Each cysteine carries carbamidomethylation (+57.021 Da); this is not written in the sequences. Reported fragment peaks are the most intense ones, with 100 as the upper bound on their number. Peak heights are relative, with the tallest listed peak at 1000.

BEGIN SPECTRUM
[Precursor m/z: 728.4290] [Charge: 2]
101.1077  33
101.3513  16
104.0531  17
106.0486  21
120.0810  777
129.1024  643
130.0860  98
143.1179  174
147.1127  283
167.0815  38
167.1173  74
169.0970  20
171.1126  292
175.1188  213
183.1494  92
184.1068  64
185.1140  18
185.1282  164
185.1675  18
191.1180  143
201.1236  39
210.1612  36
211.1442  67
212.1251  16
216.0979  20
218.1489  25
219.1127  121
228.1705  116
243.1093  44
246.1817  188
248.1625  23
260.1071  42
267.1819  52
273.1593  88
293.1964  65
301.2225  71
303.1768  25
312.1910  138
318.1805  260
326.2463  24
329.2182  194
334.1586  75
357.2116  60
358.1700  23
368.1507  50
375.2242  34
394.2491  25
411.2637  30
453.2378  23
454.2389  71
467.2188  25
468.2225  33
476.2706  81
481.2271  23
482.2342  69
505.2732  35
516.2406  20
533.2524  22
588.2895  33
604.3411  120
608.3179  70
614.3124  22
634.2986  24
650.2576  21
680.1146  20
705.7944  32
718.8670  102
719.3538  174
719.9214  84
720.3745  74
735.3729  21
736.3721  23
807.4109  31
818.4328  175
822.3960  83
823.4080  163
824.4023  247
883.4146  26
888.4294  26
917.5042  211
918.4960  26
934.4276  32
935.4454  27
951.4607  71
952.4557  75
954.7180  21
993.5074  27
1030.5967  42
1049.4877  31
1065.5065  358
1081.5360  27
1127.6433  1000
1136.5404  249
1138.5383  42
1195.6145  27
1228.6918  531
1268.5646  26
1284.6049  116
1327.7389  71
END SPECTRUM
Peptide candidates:
1) KVTPIVVDVTQTR [near certain, 99%]
PTMs: none; Chemical formula: C64H114N18O20; Calculated mass: 1454.8457 Da; Error: -1.5 ppm; Intensity explained: 30%; Cleavages seen: 8 of 12; Order not fixed by the main ion series: K1-V2, V7-D8, T10-T12
Fragment ions:
a1+: 101.1077
y1+: 175.1188
b2-H2O+: 210.1612
b2-NH3+: 211.1442
b2+: 228.1705
a3+: 301.2225
b3-NH3+: 312.1910
b3+: 329.2182
y4+: 505.2732
y5+: 604.3411
p-NH3++: 719.9214
y7+: 818.4328
y8+: 917.5042
y9+: 1030.5967
y10+: 1127.6433
y11+: 1228.6918

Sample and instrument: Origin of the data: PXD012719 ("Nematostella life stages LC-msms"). The analysed material came from Nematostella vectensis. Protease used: trypsin. Run on Q Exactive. Fragment peaks have been charge-reduced to 1+ wherever their charge could be determined.